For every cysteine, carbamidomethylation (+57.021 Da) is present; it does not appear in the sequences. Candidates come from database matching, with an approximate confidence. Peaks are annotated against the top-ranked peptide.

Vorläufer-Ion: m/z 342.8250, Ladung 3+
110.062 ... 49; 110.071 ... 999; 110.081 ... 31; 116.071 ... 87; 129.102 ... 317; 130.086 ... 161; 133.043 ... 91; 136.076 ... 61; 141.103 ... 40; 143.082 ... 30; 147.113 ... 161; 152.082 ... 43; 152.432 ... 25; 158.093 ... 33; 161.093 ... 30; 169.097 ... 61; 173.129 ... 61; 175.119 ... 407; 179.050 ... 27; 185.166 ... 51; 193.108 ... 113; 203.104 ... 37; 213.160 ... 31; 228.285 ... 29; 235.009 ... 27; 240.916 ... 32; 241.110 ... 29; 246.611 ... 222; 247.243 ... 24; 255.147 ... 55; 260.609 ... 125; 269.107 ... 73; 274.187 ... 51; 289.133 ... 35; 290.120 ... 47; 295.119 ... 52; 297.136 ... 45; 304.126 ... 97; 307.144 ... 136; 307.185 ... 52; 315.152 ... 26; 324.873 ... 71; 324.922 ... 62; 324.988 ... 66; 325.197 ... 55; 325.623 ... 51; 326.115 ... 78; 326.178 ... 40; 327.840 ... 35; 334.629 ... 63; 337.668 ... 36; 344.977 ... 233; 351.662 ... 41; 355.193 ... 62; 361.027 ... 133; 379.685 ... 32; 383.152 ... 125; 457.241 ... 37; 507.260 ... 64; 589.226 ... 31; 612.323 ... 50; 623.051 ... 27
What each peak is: 147.113 y(1) | 307.144 y(2) | 507.260 y(4) | 379.685 y(7)++ | 269.107 b(2) | 383.152 b(4) | 260.609 b(5)++ | 304.126 b(6)++ | 129.102 y(1)-H2O | 130.086 y(1)-NH3 | 289.133 y(2)-H2O | 290.120 y(2)-NH3 | 589.226 b(6)-H2O | 295.119 b(6)-H2O++ | 351.662 b(7)-H2O++ | 241.110 a(2) | 110.071 H immonium | 133.043 C(cam) immonium
Best candidate: HMGGHSICK
Assignment confidence: very high
Chemical formula: C41H67N15O12S2; Precursor error: -0.3 ppm; Share of listed intensity explained: 48%; Protein: Uncharacterized protein (A0A8R1WG48); Position in protein: 293-301; Protein's organism: Bombyx mori; Measured neutral mass: 1025.453 Da; Stretches of unproven order: H1-M2

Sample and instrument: Taxon: Bombyx mori. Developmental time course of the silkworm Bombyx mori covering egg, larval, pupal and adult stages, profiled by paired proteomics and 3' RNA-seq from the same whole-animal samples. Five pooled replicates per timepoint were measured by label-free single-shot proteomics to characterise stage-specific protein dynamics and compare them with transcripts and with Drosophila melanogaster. Sample details: material: whole animal; time: egg, freshly laid (white); stage: egg. Peptides were produced with trypsin as the protease. The instrument was Orbitrap Exploris 480, and the fragmentation method was HCD.